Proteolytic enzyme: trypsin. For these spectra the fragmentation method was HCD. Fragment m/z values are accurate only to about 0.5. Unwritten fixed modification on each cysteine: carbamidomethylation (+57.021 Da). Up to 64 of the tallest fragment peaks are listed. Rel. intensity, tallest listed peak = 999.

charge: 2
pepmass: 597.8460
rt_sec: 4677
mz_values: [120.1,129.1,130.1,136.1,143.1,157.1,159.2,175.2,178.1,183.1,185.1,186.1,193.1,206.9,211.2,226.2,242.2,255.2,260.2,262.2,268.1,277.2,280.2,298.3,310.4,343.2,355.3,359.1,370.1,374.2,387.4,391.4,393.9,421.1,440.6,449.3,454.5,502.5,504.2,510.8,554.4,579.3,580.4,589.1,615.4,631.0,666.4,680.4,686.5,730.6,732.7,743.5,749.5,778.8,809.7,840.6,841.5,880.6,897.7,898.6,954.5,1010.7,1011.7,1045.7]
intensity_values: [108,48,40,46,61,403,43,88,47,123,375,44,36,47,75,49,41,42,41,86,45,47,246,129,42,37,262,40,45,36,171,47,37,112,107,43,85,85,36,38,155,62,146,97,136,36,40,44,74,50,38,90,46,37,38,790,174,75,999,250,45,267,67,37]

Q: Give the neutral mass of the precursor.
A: That works out to 1193.677 Da: (m/z − 1.00728) × 2.

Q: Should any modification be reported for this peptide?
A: No.

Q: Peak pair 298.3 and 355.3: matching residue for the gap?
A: Peak-to-peak difference 57.0; matches glycine (G), residue mass 57.0.

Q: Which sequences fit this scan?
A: SPLGPGALDLVR
Confidence: near certain, 99%

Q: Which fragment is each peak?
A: 897.7 y9, 840.6 y8, 157.1 a2, 185.1 b2, 1010.7 y10, 355.3 b4, 898.6 y9+i, 280.2 b3-H2O, 841.5 y8+i, 387.4 y3, 554.4 y11²⁺, 580.4 b7, 615.4 y5, 298.3 b3, 421.1 y8²⁺, 440.6 y9-H2O²⁺, 589.1 precursor-H2O²⁺, 743.5 y7, 175.2 y1, 502.5 y4, 880.6 y9-NH3, 686.5 y6, 1011.7 y10+i

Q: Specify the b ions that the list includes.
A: b2, b3, b4 and b7.